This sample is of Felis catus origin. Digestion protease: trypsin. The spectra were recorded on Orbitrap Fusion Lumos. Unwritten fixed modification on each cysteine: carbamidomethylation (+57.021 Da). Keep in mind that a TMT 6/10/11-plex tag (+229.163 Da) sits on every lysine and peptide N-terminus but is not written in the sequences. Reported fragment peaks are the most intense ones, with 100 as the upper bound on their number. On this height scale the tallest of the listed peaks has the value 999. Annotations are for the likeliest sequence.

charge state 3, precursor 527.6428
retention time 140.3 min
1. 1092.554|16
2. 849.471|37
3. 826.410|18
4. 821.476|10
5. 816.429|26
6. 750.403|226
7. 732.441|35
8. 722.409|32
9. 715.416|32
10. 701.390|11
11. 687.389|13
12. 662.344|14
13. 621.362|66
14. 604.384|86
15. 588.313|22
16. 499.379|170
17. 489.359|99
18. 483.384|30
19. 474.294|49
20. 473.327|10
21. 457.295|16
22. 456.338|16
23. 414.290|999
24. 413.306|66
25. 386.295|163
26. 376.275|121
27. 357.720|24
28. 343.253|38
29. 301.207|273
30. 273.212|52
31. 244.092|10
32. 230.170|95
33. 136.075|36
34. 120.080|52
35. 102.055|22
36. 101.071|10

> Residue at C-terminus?
Lysine, symbol K.

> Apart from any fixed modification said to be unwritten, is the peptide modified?
The answer is no.

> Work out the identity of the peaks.
immonium Q (101.071); immonium E (102.055); immonium F (120.080); cleaved tag (230.170); b1 (343.253); y4-H2O++ (357.720); y1 (376.275); b2 (474.294); y2 (489.359); y3 (604.384); b3 (621.362); y4-NH3 (715.416); a4 (722.409); y4 (732.441); b4 (750.403); a5 (821.476); b5 (849.471); b7 (1092.554)

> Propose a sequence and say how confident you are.
IMFEVQDLK
Certainty: very high
Other possibilities: none

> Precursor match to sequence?
The calculated m/z equals 527.6423; accordingly, the error equals +1.0 ppm.

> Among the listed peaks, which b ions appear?
b1, b2, b3, b4, b5 and b7.

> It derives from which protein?
AAA+ ATPase domain-containing protein (DYNC1H1, A0ABI7XU61), residues 2341 to 2349.